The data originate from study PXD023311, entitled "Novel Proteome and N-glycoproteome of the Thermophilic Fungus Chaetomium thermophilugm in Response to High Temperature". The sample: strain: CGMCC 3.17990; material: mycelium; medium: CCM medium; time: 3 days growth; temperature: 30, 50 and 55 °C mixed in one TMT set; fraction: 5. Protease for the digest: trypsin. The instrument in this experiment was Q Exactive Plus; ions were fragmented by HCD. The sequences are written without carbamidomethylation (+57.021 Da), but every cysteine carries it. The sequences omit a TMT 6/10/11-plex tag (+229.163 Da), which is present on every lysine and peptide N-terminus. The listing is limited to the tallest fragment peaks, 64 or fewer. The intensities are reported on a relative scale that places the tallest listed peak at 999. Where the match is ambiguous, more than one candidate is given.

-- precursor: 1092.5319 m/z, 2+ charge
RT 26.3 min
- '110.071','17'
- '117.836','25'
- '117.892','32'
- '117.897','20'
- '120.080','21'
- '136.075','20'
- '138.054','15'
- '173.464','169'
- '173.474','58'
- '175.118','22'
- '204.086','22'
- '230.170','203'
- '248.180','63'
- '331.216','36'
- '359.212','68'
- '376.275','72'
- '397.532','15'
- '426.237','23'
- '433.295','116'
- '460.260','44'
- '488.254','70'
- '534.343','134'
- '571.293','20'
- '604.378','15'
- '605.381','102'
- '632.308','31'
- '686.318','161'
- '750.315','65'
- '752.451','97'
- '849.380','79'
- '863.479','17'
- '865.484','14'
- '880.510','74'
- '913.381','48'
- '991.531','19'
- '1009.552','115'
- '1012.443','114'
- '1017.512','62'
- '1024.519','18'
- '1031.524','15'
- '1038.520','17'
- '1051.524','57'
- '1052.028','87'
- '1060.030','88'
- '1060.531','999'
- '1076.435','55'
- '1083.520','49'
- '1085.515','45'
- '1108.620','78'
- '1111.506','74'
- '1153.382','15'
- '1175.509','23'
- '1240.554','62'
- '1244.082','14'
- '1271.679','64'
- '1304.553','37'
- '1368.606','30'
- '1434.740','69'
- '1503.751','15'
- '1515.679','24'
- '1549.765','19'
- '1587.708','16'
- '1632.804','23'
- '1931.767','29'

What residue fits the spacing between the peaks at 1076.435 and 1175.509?
The two peaks differ by 99.074; this matches valine (V), residue mass 99.068.

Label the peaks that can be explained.
376.275 is y1 +K | 433.295 is y2 +G | 534.343 is y3 +T | 605.381 is y4 +A | 752.451 is y5 +F | 880.510 is y6 +Q | 1009.552 is y7 +E | 1108.620 is y8 +V | 1271.679 is y9 +Y | 1434.740 is y10 +Y | 1549.765 is y11 +D | 359.212 is b1 +E | 488.254 is b2 +E | 750.315 is b4 +M[Oxidation]D | 913.381 is b5 +Y | 1076.435 is b6 +Y | 1175.509 is b7 +V | 1304.553 is b8 +E | 863.479 is y6-NH3 | 991.531 is y7-H2O | 1632.804 is y12-CH4SO | 571.293 is b3-CH4SO | 686.318 is b4-CH4SO | 849.380 is b5-CH4SO | 1012.443 is b6-CH4SO | 1111.506 is b7-CH4SO | 1240.554 is b8-CH4SO | 1368.606 is b9-CH4SO | 1515.679 is b10-CH4SO | 331.216 is a1 | 460.260 is a2 | 1060.531 is precursor-CH4SO++ | 1083.520 is precursor-H2O++ | 120.080 is immonium F | 136.075 is immonium Y | 230.170 is whole tag

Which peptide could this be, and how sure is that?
{"EEM[Oxidation]DYYVEQFATGK": "very strong, 99%"}

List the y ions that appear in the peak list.
y1, y2, y3, y4, y5, y6, y7, y8, y9, y10 and y11.

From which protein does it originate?
AB hydrolase-1 domain-containing protein (CTHT_0024670, G0S5L4, Chaetomium thermophilum), residues 313 to 326.